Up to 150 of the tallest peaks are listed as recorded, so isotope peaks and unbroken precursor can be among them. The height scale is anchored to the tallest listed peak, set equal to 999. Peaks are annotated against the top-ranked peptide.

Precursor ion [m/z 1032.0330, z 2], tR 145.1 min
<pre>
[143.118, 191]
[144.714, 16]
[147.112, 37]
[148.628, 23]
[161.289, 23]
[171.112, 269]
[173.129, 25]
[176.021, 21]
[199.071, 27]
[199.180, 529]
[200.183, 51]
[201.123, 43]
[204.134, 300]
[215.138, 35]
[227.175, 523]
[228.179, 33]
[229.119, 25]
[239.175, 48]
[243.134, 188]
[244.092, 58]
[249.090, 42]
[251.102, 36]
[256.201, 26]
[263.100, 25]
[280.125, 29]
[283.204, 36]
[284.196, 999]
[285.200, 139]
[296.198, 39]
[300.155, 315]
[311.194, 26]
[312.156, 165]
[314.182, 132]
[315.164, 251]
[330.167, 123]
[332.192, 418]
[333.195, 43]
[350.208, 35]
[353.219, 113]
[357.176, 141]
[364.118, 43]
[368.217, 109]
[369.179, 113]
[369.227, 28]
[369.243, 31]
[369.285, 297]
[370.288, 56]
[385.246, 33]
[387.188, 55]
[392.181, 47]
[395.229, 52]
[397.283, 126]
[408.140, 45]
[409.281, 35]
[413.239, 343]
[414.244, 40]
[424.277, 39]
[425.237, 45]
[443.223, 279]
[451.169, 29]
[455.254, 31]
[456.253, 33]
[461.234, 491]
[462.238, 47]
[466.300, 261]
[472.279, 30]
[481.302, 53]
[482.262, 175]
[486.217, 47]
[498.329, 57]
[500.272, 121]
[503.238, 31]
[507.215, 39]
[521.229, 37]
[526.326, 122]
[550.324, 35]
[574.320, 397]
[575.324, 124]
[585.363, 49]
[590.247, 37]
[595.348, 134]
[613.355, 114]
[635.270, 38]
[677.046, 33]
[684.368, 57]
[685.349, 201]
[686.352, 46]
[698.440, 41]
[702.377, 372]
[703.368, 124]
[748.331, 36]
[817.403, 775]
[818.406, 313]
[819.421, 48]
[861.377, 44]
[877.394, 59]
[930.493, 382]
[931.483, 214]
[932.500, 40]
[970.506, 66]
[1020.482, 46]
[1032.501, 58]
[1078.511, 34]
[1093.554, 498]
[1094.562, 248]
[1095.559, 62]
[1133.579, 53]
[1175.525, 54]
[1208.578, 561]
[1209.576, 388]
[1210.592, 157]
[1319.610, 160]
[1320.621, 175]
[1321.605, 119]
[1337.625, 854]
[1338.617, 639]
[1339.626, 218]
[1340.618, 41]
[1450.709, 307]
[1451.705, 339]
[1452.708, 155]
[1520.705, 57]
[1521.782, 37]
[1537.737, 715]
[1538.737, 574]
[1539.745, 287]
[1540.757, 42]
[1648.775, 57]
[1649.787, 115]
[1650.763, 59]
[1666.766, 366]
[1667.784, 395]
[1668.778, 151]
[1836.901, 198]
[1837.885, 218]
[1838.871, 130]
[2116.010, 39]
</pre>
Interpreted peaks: 143.12: LG-CO internal, 147.11: y1, 171.11: LG internal, 173.13: SL-CO internal, 199.18: a2, 200.18: a2 isotope, 201.12: SL internal, 204.13: y2, 215.14: LE-CO internal, 227.18: b2, 228.18: b2 isotope, 229.12: ID internal, 243.13: LE internal, 244.09: DQ internal, 256.20: a3, 284.20: b3, 285.20: b3 isotope, 300.16: GLE internal, 312.16: LES-H2O internal, 314.18: y3-H2O, 315.16: y3-NH3, 330.17: LES internal, 332.19: y3, 333.20: y3 isotope, 357.18: IDQ internal, 369.29: a4, 370.29: a4 isotope, 387.19: GLES internal, 392.18: DYI internal, 397.28: b4, 408.14: EDY internal, 413.24: LGLE internal, 414.24: LGLE internal isotope, 443.22: y4-H2O, 461.23: y4, 462.24: y4 isotope, 486.22: DQLE internal, 498.33: a5, 526.33: b5, 574.32: y5, 575.32: y5 isotope, 585.36: a6, 595.35: b6-H2O, 613.36: b6, 684.37: y6-H2O, 685.35: y6-NH3, 686.35: y6-NH3 isotope, 702.38: y6, 817.40: y7, 818.41: y7 isotope, 930.49: y8, 970.51: b9, 1093.55: y9, 1094.56: y9 isotope, 1095.56: y9 2nd isotope, 1133.58: b10, 1208.58: y10, 1209.58: y10 isotope, 1319.61: y11-H2O, 1320.62: y11-H2O isotope, 1337.63: y11, 1450.71: y12, 1451.71: y12 isotope, 1452.71: y12 2nd isotope, 1520.71: y13-NH3, 1537.74: y13, 1538.74: y13 isotope, 1539.75: y13 2nd isotope, 1540.76: y13 3rd isotope, 1648.78: y14-H2O, 1666.77: y14, 1836.90: y16
Best hit: LLGLESLEDYIDQLEQGK [99%]
Modified residues: none; Formula: C91H147N21O33; Monoisotopic mass: 2062.0470 Da; Intensity explained: 76%; Backbone bonds with an ion: 16 of 17; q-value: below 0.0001; Source protein: protein-glutamate O-methyltransferase (cheR, Q6MJE8); Species: Bdellovibrio bacteriovorus; Measured neutral mass: 2062.051 Da

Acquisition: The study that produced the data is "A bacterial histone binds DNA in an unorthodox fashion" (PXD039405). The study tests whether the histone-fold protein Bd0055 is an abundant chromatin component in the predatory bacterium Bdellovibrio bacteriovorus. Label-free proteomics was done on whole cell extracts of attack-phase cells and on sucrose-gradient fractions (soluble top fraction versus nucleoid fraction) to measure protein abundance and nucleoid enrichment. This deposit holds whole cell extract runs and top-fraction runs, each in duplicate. Proteins were proteolysed with trypsin. The fragmentation method was HCD.